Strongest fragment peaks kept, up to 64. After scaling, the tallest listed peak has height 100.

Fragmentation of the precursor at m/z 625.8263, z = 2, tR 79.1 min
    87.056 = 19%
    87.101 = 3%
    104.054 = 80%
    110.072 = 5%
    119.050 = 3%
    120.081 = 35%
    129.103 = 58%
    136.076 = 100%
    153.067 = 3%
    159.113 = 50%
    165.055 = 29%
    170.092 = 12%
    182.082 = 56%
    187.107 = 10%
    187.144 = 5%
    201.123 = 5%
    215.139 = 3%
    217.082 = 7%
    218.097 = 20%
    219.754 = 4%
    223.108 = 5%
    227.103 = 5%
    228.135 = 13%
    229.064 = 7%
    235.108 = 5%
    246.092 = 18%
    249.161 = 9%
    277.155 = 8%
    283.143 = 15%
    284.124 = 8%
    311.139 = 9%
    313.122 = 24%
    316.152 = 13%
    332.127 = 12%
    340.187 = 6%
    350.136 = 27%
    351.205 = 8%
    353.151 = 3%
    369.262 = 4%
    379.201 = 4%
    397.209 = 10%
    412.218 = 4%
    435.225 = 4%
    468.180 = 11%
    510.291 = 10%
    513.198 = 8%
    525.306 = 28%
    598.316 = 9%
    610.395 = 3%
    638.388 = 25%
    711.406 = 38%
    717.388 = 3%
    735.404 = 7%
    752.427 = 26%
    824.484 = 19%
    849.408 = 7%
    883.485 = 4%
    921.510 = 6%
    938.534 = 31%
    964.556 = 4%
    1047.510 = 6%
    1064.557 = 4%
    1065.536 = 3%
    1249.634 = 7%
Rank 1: SVKGPELINMY (0.80) or SVKGPELLNMY (0.15)
Mass alone cannot separate the I and L versions.
Neutral mass: 1249.638 Da
Matched peaks (first sequence):
mz,ion
182.08,y1
313.12,y2
1064.56,y9
187.11,b2
598.32,b6
711.41,b7
824.48,b8
938.53,b9
1047.51,y9-NH3
921.51,b9-NH3
159.11,a2
218.10,int. NM-CO
227.10,int. PE
228.14,int. IN
246.09,int. NM
284.12,int. GPE
340.19,int. PEL
397.21,int. GPEL
412.22,int. KGPE
87.06,immonium N
104.05,immonium M
136.08,immonium Y

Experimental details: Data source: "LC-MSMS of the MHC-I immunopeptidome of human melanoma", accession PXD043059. The specimen is from Homo sapiens. Experimental condition: extract: MHC class I immunoprecipitated peptides. The experiment did not involve protease digestion of the sample. Measurements were performed with orbitrap as the instrument.